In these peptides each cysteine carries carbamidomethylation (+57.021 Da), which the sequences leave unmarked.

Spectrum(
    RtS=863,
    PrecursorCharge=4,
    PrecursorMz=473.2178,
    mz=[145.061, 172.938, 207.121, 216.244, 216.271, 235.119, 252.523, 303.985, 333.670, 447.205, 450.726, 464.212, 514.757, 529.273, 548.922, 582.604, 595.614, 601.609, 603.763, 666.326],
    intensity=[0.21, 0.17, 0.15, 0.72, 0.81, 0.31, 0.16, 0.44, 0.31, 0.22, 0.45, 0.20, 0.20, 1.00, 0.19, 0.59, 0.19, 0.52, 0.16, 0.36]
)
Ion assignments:
- 529.273: y4
- 666.326: y5
- 333.670: y5^2
- 450.726: y7^2
- 514.757: y9^2
- 548.922: y14^3
- 582.604: y15^3
- 601.609: y16^3
- 145.061: b2
- 603.763: b12-H2O^2
- 235.119: int(PH)
Sequences that fit:
1. SGTERDDTGAPHHPQER (probable, 90%)
Mods: none
Theoretical neutral mass: 1888.8412 Da
Error: +0.5 ppm
Share of listed intensity explained: 58%
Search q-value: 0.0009
Protein match: HEAT repeat-containing protein 6 (HEATR6, E1BHR5)
Position in protein: 1116-1132
Taxon: Bos taurus
Observed mass: 1888.842 Da

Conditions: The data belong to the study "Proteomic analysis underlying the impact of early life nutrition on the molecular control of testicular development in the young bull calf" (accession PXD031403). Sampled organism(s): Bos taurus. Testis tissue homogenized, digested with PreOmics iST kit; label-free DDA on Q Exactive HF-X with M-Class UPLC, C18 column, 85 min gradient. Recorded for this sample: material: testes parenchyma. Protease for the digest: trypsin. Fragment ions were generated by HCD.